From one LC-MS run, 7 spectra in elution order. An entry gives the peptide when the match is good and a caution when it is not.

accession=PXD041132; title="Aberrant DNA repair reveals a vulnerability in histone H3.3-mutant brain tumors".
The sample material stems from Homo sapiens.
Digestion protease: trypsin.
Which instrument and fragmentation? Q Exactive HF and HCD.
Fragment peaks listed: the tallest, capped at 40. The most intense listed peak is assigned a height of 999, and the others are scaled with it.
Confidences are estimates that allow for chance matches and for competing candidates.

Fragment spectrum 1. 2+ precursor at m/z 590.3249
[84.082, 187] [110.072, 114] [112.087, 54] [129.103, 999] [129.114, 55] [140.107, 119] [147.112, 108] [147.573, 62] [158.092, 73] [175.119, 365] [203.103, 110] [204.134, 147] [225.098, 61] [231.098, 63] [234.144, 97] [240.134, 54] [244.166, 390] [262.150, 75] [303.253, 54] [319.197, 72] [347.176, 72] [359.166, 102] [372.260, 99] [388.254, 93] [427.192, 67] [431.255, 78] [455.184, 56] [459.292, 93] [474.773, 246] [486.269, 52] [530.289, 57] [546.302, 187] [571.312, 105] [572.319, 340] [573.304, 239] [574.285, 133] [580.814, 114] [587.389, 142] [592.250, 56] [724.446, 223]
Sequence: TESHHKAK[Propionyl]GK via the M+1 peak, probability 0.90
Interpreted peaks:
y1: 147.112
y2: 204.134
y3: 388.254
y4: 459.292
y5: 587.389
y6: 724.446
y7++: 431.255
y8++: 474.773
b2: 231.098
b4: 455.184
b5: 592.250
y1-H2O: 129.103
y9-H2O++: 530.289
a2: 203.103
a4: 427.192
precursor-H2O++: 580.814
K-NH3 immonium: 84.082
H immonium: 110.072

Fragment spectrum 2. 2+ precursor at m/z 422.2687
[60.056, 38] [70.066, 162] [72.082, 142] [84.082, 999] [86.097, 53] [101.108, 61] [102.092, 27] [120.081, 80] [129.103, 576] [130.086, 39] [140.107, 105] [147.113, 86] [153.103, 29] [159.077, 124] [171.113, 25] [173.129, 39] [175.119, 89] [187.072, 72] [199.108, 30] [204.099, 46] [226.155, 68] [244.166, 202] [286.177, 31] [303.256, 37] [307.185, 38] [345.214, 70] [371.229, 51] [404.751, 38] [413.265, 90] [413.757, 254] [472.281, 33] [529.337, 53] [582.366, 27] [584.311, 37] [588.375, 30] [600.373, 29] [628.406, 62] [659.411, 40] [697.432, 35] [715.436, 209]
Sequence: KSVK[Propionyl]TPK, probability 0.90
Organism: Homo sapiens
Interpreted peaks:
y1: 147.113
y2: 244.166
y3: 345.214
y4: 529.337
y5: 628.406
y6: 715.436
b5: 600.373
b6: 697.432
y1-H2O: 129.103
y1-NH3: 130.086
y2-H2O: 226.155
b2-NH3: 199.108
b5-H2O: 582.366
a1: 101.108
precursor-H2O++: 413.265
precursor-NH3++: 413.757
int SVK[Propionyl]: 371.229
int SVK[Propionyl]T: 472.281
P immonium: 70.066
V immonium: 72.082
K-NH3 immonium: 84.082

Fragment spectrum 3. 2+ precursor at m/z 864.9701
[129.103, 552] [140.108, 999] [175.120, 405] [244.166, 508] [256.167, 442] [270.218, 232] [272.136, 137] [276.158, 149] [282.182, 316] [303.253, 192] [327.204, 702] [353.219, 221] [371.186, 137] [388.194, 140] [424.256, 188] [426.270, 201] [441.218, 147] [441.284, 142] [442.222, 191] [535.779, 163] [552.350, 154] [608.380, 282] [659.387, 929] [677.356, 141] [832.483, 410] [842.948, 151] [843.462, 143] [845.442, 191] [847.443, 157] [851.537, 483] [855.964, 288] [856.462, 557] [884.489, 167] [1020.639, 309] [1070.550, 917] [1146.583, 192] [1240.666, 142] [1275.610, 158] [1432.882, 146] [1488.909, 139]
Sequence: no confident match

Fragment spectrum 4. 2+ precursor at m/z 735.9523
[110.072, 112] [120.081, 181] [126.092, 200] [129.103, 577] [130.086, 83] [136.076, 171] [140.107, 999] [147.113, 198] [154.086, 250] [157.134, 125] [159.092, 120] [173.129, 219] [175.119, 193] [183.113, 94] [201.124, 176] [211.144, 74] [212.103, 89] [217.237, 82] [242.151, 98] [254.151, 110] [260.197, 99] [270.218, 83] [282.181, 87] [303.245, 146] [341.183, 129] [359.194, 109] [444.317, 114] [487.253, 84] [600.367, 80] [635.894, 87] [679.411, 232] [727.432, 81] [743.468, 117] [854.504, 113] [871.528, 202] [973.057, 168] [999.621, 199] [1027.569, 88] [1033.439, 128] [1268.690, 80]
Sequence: ISASLKQALDK[Propionyl]LK, probability 0.90
Organism: Homo sapiens
Interpreted peaks:
y1: 147.113
y2: 260.197
y3: 444.317
y6: 743.468
y7: 871.528
y8: 999.621
y11++: 635.894
y12++: 679.411
b2: 201.124
b4: 359.194
b6: 600.367
b10: 1027.569
y1-H2O: 129.103
y1-NH3: 130.086
y7-NH3: 854.504
b2-H2O: 183.113
b3-H2O: 254.151
b4-H2O: 341.183
a2: 173.129
precursor-NH3++: 727.432

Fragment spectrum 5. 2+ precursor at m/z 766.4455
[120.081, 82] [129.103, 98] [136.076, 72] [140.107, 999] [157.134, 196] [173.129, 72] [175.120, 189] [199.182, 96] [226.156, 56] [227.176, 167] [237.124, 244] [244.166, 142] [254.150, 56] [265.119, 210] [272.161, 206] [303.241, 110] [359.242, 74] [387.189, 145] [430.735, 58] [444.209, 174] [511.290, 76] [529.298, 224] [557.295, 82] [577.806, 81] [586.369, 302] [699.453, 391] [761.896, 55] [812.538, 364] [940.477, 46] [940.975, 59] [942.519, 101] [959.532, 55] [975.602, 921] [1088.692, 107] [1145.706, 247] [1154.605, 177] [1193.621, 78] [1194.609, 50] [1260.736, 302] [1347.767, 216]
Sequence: K[Propionyl]SDGIYIINLK[Propionyl]R, probability 0.85
Interpreted peaks:
y1: 175.120
y2: 359.242
y4: 586.369
y5: 699.453
y6: 812.538
y7: 975.602
y8: 1088.692
y9: 1145.706
y10: 1260.736
y11: 1347.767
b2: 272.161
b3: 387.189
b4: 444.209
b5: 557.295
b2-H2O: 254.150
a1: 157.134
a2: 244.166
a5: 529.298
int II-CO: 199.182
int II: 227.176
Y immonium: 136.076

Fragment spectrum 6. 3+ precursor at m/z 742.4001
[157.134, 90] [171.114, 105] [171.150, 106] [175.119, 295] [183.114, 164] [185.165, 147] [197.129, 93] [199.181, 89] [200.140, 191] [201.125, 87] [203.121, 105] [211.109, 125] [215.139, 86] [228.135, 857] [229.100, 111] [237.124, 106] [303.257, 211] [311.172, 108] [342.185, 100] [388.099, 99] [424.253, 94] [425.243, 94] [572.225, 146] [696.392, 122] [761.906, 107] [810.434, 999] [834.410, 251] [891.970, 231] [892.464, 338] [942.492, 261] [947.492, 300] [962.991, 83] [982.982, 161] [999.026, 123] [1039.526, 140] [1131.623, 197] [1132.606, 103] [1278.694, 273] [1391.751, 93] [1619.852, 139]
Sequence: LNITYPMLFK[Propionyl]LTNKNSDR via the M+1 peak, probability 0.90
Organism: Homo sapiens
Interpreted peaks:
y1: 175.119
y7: 834.410
y8: 947.492
y9: 1131.623
y10: 1278.694
y11: 1391.751
y11++: 696.392
y12++: 761.906
y13: 1619.852
y13++: 810.434
y14++: 891.970
y15++: 942.492
y16++: 999.026
b2: 228.135
b2-NH3: 211.109
b4-H2O: 424.253
b4-NH3: 425.243
a2: 200.140
int IT-H2O: 197.129
int IT: 215.139
int PM: 229.100
int PML: 342.185
y14++ isotope: 892.464

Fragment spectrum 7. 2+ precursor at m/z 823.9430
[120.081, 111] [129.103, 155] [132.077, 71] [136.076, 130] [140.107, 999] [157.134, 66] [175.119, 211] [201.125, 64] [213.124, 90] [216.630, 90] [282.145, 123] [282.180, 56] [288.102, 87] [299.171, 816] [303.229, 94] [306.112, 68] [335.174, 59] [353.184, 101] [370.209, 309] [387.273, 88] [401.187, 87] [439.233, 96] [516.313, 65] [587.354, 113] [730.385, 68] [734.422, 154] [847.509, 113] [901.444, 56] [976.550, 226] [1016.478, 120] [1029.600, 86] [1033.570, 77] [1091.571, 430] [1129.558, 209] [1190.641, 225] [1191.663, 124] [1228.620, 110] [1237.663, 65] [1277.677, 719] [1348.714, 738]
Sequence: NK[Propionyl]ASVDELFAEIVR, probability 0.90
Organism: Homo sapiens
Interpreted peaks:
y1: 175.119
y3: 387.273
y4: 516.313
y5: 587.354
y6: 734.422
y7: 847.509
y8: 976.550
y9: 1091.571
y10: 1190.641
y11: 1277.677
y12: 1348.714
b2: 299.171
b3: 370.209
b2-NH3: 282.145
b3-NH3: 353.184
b4-H2O: 439.233
F immonium: 120.081